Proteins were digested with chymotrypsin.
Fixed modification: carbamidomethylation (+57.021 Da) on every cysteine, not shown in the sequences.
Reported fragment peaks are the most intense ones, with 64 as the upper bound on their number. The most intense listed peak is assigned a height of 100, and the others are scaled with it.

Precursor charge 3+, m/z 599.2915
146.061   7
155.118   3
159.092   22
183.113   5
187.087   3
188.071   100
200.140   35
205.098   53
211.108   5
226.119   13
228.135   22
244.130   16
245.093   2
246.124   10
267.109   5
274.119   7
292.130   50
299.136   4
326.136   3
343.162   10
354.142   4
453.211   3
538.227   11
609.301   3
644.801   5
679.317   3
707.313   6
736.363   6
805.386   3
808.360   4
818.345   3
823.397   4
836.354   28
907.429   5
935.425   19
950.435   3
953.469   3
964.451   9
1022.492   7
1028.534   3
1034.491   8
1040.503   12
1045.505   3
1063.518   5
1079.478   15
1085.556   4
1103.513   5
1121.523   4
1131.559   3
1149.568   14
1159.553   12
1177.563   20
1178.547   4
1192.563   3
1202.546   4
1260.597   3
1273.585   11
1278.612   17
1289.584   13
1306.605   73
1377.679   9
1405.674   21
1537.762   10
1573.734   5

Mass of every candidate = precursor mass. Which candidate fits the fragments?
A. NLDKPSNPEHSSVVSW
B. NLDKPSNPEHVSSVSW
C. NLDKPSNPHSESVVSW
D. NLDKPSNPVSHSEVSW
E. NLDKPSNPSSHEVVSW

The peptide is NLDKPSNPSSHEVVSW (E).

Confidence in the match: firm
Peak assignments: imm(W) 159.092, y1-H2O 187.087, a2 200.140, y1 205.098, b2-NH3 211.108, b2 228.135, int(DK) 244.130, int(HE) 267.109, y2-H2O 274.119, y2 292.130, int(PSN) 299.136, b3-NH3 326.136, b3 343.162, int(SHE) 354.142, int(SHEV) 453.211, int(PSSHE) 538.227, b12-H2O²⁺ 644.801, b9 953.469, b10-H2O 1022.492, b10 1040.503, a11 1149.568, b11-H2O 1159.553, b11 1177.563, a12 1278.612, b12-NH3 1289.584, b12 1306.605, a13 1377.679, b13 1405.674